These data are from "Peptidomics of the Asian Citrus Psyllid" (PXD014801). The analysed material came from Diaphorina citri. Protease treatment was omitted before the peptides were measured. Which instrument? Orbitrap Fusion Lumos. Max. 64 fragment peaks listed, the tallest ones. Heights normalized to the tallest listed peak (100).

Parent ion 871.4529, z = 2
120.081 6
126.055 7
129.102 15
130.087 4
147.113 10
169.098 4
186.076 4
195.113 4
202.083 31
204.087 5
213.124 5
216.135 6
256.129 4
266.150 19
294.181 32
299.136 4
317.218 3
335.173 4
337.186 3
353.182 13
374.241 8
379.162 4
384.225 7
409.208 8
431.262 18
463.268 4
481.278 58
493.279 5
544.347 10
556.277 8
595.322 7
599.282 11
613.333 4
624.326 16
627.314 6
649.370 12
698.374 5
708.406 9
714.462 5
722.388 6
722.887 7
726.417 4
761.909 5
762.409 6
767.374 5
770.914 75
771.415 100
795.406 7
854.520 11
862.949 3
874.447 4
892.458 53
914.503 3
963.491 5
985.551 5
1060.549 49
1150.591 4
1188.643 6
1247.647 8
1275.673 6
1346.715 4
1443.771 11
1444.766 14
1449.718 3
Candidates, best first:
#1 SNPPASKPAPPAAFDFK - 99%
Share of listed intensity explained: 78%
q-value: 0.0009
Protein match: Proteoglycan 4-like (LOC103524980, A0A3Q0INY9)
Organism: Diaphorina citri
Observed mass: 1740.891 Da
Residues the ladder does not order: S1-N2, P11-A12
Annotated peaks:
120.081  Imm-F
129.102  y1-H2O
130.087  y1-NH3
147.113  y1
169.098  int. PA
195.113  int. PP
202.083  b2
216.135  int. SK
256.129  int. PAS
266.150  int. PPA
294.181  y2
299.136  b3
337.186  int. APPA
353.182  int. PPAS
379.162  b4-NH3
384.225  int. PASK
409.208  y3
481.278  int. PPASK
556.277  y4
599.282  int. PPAAFD
627.314  y5
722.388  y14^2+
722.887  y14^2+ M+1
761.909  y15-H2O^2+
762.409  y15-H2O^2+ M+1
770.914  y15^2+
771.415  y15^2+ M+1
795.406  y7
874.447  y8-H2O
892.458  y8
963.491  y9
1060.549  y10
1188.643  y11
1275.673  y12
1346.715  y13
1443.771  y14
1444.766  y14 M+1